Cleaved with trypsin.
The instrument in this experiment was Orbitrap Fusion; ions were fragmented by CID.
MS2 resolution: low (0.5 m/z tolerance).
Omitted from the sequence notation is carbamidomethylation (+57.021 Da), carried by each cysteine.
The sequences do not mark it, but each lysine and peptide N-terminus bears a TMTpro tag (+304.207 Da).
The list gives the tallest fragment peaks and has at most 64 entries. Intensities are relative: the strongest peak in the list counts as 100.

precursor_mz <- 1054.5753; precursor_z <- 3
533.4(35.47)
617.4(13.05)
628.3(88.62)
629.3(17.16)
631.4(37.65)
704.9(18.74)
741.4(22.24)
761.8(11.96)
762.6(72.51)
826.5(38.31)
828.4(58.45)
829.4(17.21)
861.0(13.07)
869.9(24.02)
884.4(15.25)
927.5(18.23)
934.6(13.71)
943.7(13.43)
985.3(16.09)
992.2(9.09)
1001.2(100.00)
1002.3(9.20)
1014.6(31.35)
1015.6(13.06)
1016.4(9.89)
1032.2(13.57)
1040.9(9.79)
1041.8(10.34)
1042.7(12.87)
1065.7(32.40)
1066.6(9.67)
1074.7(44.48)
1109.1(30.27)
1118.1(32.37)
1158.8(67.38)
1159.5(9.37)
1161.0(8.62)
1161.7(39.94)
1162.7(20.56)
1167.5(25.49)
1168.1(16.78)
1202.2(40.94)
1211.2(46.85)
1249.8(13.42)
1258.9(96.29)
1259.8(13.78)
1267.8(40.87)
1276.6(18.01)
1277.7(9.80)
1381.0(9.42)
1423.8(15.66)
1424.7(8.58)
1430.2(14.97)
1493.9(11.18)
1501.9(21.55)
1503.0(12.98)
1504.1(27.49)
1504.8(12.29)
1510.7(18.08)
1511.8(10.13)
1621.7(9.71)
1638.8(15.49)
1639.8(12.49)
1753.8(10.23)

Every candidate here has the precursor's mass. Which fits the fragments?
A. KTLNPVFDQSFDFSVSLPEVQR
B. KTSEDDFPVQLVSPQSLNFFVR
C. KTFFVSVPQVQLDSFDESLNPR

Final answer: A, KTLNPVFDQSFDFSVSLPEVQR.

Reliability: confident
Matched peaks: b12^2 (1001.2) | b17-H2O^2 (1258.9) | y5 (628.3) | b8^2 (762.6) | b15-H2O^2 (1158.8) | y7 (828.4) | b16^2 (1211.2) | b13^2 (1074.7) | b16-H2O^2 (1202.2) | b17^2 (1267.8) | y10 (1161.7) | b9^2 (826.5) | b6^2 (631.4) | b4^2 (533.4) | b4 (1065.7) | b14^2 (1118.1) | y9 (1014.6) | b14-H2O^2 (1109.1) | b15^2 (1167.5) | b10^2 (869.9) | y6 (741.4) | b7^2 (704.9) | y8 (927.5) | y13 (1510.7) | y11 (1276.6) | y7 13C (829.4) | y5 13C (629.3) | y12 (1423.8) | y14 (1638.8) | b20^2 (1430.2) | b3-NH3 or b11-H2O^2 (934.6) | b11^2 (943.7) | y9 13C (1015.6) | y14 13C (1639.8) | y15 (1753.8) | y13 13C (1511.8) | y11 13C (1277.7) | y14-NH3 (1621.7) | b4 13C (1066.6) | b19^2 (1381.0) | b12-H2O^2 or y17-NH3^2 (992.2) | y12 13C (1424.7)